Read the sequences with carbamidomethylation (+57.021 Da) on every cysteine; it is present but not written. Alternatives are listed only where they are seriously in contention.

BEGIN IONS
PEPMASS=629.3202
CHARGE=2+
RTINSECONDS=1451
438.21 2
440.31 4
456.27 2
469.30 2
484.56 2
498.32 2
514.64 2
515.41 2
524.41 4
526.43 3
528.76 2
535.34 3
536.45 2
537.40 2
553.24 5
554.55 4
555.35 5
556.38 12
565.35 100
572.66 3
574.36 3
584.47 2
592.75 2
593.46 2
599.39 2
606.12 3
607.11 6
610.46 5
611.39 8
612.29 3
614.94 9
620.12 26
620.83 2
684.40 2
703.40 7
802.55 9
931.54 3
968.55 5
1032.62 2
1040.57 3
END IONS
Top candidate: GAPTEVENELAK
Confidence: 99%
Molecular formula: C53H88N14O21 | Share of listed intensity explained: 67% | Backbone bonds with an ion: 7 of 11 | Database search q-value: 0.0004 | Source protein: Glutamate-1-semialdehyde 2,1-aminomutase (hemL, P30949) | Position in protein: 89-100 | Stretches of unproven order: G1-A2, N8-L10, A11-K12
Labelled peaks: y10^2 565.35 | parent-H2O^2 620.12 | y5-H2O or y10-H2O^2 556.38 | y7 802.55 | y6 703.40 | b6 555.35 | y8 931.54 | b10 1040.57 | y5 574.36 | b5-H2O 438.21 | b5 456.27 | b7 684.40 | y9 1032.62

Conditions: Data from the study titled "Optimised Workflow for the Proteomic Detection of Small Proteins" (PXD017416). Biological source: Bacillus subtilis subsp. subtilis str. 168. enzyme=trypsin. MS/MS fragmentation: CID. Fragments were measured at unit resolution, so match them within 0.5 m/z.